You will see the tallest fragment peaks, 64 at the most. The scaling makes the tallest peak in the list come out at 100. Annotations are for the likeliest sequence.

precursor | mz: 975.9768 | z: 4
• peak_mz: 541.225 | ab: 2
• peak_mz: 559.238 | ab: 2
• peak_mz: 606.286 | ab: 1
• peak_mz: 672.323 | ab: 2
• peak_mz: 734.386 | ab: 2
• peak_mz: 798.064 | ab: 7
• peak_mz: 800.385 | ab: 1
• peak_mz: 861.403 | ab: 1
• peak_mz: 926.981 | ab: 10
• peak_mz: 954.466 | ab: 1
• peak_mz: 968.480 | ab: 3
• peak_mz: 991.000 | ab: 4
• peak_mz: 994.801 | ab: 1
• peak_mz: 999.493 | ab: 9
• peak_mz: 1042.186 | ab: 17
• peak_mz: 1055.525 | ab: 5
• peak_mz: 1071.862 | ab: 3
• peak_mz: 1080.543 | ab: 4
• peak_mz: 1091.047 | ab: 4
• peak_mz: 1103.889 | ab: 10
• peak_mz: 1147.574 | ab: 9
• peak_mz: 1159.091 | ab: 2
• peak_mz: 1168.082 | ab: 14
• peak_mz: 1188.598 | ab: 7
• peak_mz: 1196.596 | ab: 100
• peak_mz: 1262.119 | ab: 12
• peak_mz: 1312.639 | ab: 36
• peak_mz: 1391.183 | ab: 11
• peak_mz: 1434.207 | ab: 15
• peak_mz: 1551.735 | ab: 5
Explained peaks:
ion	m/z
b6-H2O	541.225
b6	559.238
b7	672.323
y6	734.386
y20+++	798.064
b8	800.385
y15++	926.981
y8	968.480
y16++	991.000
y17++	1055.525
y18++	1091.047
y20++	1196.596
y21++	1262.119
y22++	1312.639
y25++	1434.207
Sequence: SAAEEALQSFSGVTMPNAEQPFRLNWASFSTGEK[+57.0215]R - unlikely, 25%; else SAAEEALQSFSGVTMPNAEQPFRLNWASFSTGE[+57.0215]KR - unlikely, 10%
The peaks do not settle the modification site.

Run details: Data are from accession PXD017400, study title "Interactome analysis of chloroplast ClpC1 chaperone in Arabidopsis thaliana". Species: Arabidopsis thaliana. The sample: material: rosette leaf, StrepTactin affinity eluate. Enzymatic digestion was performed using trypsin. Acquisition was done on Q Exactive.